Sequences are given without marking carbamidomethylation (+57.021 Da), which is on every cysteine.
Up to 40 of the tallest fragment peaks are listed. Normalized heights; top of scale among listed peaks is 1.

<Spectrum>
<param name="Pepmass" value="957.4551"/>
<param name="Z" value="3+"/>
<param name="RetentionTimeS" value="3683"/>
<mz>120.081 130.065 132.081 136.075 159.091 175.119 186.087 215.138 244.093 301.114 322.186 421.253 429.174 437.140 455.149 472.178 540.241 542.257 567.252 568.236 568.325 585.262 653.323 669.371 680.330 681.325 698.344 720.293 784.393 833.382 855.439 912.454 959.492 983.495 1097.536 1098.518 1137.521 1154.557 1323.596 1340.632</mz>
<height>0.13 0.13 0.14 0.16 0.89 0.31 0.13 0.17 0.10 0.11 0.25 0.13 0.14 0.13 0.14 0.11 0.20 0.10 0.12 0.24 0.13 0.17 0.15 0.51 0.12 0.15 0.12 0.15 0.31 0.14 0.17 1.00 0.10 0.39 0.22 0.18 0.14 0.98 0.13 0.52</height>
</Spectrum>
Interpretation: GGAGNDIIYGAGGADQLWGNAGADTFVFR, probability 99%
Modifications: none
Chemical formula: C127H184N36O41
Mass error: +0.5 ppm
Share of listed intensity explained: 82%
Backbone bonds with an ion: 16 of 28
Observed mass: 2869.343 Da
Stretches of unproven order: G1-A3, G4-D6, Y9-L17
Explained peaks:
  120.081 F immonium
  136.075 Y immonium
  159.091 W immonium
  175.119 y1
  186.087 b3
  244.093 int DQ
  301.114 int GGAD
  322.186 y2
  421.253 y3
  455.149 b6-NH3
  472.178 b6
  567.252 b7-H2O
  568.236 b7-NH3
  568.325 y4
  585.262 b7
  669.371 y5
  680.330 b8-H2O
  681.325 b8-NH3
  698.344 b8
  784.393 y6
  855.439 y7
  912.454 y8
  983.495 y9
  1097.536 y10
  1137.521 y11-NH3
  1154.557 y11
  1323.596 y12-NH3
  1340.632 y12

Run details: Proteolysis: trypsin. Spectra were acquired by HCD fragmentation; the instrument was Q Exactive.